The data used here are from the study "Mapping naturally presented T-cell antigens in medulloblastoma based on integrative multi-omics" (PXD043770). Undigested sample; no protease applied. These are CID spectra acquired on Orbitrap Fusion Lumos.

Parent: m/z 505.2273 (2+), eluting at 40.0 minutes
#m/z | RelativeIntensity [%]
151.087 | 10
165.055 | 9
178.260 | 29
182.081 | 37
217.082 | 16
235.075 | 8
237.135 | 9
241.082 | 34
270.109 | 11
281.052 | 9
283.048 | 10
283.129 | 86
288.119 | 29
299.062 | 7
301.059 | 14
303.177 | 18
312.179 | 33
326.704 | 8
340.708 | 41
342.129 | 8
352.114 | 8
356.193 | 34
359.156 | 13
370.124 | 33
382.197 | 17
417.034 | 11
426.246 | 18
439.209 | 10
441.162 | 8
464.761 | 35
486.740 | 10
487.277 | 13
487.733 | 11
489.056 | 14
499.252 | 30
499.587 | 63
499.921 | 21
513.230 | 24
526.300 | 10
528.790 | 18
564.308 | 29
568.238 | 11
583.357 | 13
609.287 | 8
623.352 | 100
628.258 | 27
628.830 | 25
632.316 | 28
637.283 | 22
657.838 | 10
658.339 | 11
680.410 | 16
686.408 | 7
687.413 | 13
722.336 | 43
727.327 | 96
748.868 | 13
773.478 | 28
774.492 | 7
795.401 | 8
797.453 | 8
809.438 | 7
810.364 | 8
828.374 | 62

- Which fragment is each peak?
  182.08 [y1], 217.08 [b2], 270.11 [b3-18], 283.13 [y2], 288.12 [b3], 382.20 [y3], 513.23 [b5], 628.26 [b6], 722.34 [y6], 727.33 [b7], 810.36 [b8-18], 828.37 [b8]

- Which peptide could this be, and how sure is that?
  1. SEAPQDVTY (confidence 99%)

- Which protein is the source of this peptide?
  Leukocyte immunoglobulin-like receptor subfamily B member 1 (LILRB1, Q8NHL6), residues 606 to 614 (other genes whose proteins hold it: 3).

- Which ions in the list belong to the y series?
  y1, y2, y3 and y6.